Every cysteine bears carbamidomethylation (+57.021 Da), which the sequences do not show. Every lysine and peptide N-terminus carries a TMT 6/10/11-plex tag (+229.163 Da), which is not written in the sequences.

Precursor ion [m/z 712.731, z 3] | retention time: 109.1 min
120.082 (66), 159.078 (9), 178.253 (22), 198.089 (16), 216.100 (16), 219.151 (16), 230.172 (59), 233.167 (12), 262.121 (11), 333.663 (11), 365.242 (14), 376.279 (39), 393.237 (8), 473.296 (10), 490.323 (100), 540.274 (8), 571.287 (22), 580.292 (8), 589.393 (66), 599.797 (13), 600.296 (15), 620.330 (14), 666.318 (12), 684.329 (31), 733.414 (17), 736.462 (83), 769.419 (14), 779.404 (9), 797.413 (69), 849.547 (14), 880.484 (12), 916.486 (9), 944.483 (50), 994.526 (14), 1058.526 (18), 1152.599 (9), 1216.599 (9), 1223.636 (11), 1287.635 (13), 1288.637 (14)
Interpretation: YM(ox)GSLFNTGAIFVNK 99%
Theoretical neutral mass: 2135.1491 Da | Bond coverage: 12 of 14 | From protein: Urocanate reductase (Dhaf_3960, B8FSI5) | Precursor neutral mass: 2135.171 Da
Peak identities:
ion	m/z
F immonium	120.082
int TG	159.078
int NT-H2O	198.089
int NT	216.100
tag ion	230.172
int FN	262.121
a1+	365.242
y1+	376.279
b1+	393.237
y2-NH3+	473.296
y2+	490.323
b2+	540.274
y3+	589.393
b4-CH4SO+	620.330
b4-H2O+	666.318
b4+	684.329
b5-CH4SO+	733.414
y4+	736.462
a5+	769.419
b5-H2O+	779.404
b5+	797.413
y5+	849.547
b6-CH4SO+	880.484
a6+	916.486
b6+	944.483
b7-CH4SO+	994.526
b7+	1058.526
b9-CH4SO+	1152.599
b9+	1216.599
b10-CH4SO+	1223.636
b10+	1287.635
b10+ M+1	1288.637

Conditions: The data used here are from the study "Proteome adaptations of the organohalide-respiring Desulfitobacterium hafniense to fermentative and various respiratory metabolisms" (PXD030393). Organism of origin: Desulfitobacterium hafniense DCB-2. Conditions of this sample: strain: DCB-2; material: cells; extract: OFF-Gel peptide fraction; fraction: 12. The enzyme used for digestion was trypsin. Precursors were fragmented using HCD; instrument: Orbitrap Fusion Lumos.